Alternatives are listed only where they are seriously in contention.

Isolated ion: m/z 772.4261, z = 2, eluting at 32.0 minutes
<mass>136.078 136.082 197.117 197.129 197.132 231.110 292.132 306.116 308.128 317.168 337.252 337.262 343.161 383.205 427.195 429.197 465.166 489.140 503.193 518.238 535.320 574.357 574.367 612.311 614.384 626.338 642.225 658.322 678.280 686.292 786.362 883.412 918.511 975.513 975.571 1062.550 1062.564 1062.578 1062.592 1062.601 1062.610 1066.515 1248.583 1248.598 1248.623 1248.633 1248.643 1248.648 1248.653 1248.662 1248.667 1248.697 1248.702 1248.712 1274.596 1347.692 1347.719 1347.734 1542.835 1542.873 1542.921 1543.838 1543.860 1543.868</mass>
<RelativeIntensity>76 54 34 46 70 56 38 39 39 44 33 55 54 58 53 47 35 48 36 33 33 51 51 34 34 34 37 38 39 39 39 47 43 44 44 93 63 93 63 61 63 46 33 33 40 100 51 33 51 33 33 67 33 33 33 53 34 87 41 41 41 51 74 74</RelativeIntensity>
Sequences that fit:
* VPVWSGMNVAGVSLK	0.90
Modifications: none
Formula: C70H114N18O19S
Share of listed intensity explained: 11%
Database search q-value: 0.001
Taxon: Homo sapiens
Residues whose order the peaks leave open: V1-P2, S5-G6, M7-V9, A10-K15
Interpreted peaks: 1062.564 y11+ | 1543.838 precursor+ | 1248.643 y12+ | 574.357 y6+ | 197.129 b2+ | 918.511 y9+ | 1347.719 y13+

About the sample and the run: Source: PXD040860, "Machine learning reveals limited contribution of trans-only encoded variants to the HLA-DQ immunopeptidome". Sample organism: Homo sapiens. Enzyme field: none; sample not digested. Measurements were performed with TripleTOF 5600 as the instrument.